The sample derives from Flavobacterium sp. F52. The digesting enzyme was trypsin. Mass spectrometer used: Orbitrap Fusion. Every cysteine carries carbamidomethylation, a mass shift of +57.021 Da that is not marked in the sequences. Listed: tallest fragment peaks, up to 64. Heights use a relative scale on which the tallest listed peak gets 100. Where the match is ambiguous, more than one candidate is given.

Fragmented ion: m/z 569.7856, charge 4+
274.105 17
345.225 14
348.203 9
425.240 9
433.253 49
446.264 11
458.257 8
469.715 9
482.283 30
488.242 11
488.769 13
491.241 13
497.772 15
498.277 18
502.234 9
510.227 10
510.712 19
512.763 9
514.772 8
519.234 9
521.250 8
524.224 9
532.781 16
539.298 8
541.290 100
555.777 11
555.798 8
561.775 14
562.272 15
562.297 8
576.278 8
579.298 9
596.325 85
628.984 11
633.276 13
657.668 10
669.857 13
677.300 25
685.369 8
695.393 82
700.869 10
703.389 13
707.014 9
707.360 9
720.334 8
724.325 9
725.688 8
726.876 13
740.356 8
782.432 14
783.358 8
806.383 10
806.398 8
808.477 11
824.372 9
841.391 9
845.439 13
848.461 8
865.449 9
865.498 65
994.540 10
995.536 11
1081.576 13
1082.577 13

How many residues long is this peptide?
A total of 21 residues.

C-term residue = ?
R = arginine.

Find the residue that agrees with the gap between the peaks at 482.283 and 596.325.
The separation is 114.042, consistent with asparagine (N) at residue mass 114.043.

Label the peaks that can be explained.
[(345.225, "y3 +AVR"), (482.283, "y4 +H"), (596.325, "y5 +N"), (695.393, "y6 +V"), (348.203, "y6++"), (808.477, "y7 +L"), (865.498, "y8 +G"), (433.253, "y8++"), (994.540, "y9 +E"), (497.772, "y9++"), (1081.576, "y10 +S"), (541.290, "y10++"), (669.857, "y13++ +GSI"), (726.876, "y14++ +N"), (657.668, "y18+++"), (725.688, "y20+++ +GF"), (677.300, "b6"), (824.372, "b7 +F"), (469.715, "b8++ +N"), (579.298, "y5-NH3"), (848.461, "y8-NH3"), (488.769, "y9-H2O++"), (532.781, "y10-NH3++"), (633.276, "b12-NH3++"), (274.105, "internal SEG"), (519.234, "internal FSHF"), (498.277, "y9++ iso1"), (995.536, "y9 iso1"), (1082.577, "y10 iso1")]

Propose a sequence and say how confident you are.
TGFSHFFNGSISEGLVNHAVR
Match probability: 0.99

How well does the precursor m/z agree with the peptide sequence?
The theoretical m/z is 569.7856, which gives an error of -0.1 ppm.

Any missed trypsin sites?
It has none.

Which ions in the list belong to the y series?
y3, y4, y5, y6, y7, y8, y9, y10, y13, y14, y18 and y20.

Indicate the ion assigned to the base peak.
m/z: 541.290 | Ion: y10++ | Description: the last 10 residues (SEGLVNHAVR), charge 2+